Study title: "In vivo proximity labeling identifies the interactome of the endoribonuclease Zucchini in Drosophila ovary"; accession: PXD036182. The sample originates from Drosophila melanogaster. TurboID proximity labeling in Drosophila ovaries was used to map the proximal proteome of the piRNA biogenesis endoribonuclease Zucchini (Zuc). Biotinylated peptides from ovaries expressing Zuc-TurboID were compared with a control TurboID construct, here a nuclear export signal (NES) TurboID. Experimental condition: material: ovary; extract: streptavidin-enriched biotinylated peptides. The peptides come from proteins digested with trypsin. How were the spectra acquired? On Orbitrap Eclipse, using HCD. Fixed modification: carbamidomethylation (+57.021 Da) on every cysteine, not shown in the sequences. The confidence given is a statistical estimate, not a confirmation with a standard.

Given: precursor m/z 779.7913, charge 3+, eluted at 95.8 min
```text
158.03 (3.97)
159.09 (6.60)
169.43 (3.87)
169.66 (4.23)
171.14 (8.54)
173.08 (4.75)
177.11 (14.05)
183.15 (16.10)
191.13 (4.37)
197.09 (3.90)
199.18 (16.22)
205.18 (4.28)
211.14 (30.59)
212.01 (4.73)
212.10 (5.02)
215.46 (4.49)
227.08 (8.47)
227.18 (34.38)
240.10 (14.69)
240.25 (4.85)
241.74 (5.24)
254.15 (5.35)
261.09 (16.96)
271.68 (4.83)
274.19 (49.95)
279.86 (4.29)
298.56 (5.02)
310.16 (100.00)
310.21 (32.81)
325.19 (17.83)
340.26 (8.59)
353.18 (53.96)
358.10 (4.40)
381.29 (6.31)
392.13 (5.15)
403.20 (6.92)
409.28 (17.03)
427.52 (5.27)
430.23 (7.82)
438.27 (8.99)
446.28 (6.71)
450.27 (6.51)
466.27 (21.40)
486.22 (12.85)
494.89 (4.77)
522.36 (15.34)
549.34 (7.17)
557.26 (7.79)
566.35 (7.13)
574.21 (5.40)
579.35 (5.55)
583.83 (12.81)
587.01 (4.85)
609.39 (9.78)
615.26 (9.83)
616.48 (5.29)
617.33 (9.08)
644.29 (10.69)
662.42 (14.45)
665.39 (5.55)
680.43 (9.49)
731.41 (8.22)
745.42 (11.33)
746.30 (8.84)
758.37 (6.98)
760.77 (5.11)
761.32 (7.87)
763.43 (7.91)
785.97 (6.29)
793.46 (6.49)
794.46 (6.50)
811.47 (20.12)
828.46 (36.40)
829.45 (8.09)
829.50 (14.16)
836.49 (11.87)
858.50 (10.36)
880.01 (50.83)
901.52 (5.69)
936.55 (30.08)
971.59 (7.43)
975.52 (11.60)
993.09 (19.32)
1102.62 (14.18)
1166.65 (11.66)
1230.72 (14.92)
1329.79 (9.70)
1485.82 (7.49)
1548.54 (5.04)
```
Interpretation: (-17.03)-QQILLSTQLVKMILKIDDVR (prob. 0.99)
Modifications: cyclisation to pyroglutamate on the N-terminus | Molecular formula: C105H185N27O30S | Calculated monoisotopic mass: 2336.3501 Da | Error: +0.8 ppm | Matched intensity: 35% | Backbone bonds with an ion: 14 of 19 | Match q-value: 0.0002 | Observed mass: 2336.352 Da | Residues whose order the peaks leave open: Q1-Q2, Q8-L9, I16-D18, V19-R20
Assignments: 353.18 is b3 | 880.01 is y15 2+ | 274.19 is y2 | 936.55 is y16 2+ | 466.27 is b4 | 993.09 is y17 2+ | 325.19 is a3 | 1230.72 is y10 | 240.10 is b2 | 1102.62 is y9 | 836.49 is y14 2+ | 745.42 is y6 | 858.50 is y7 | 1329.79 is y11 | 617.33 is y5 | 438.27 is a4 | 340.26 is internal ILL | 430.23 is internal LSTQ | 971.59 is y8 | 785.97 is y13 2+ | 579.35 is b5 | 665.39 is y11 2+ | 212.10 is a2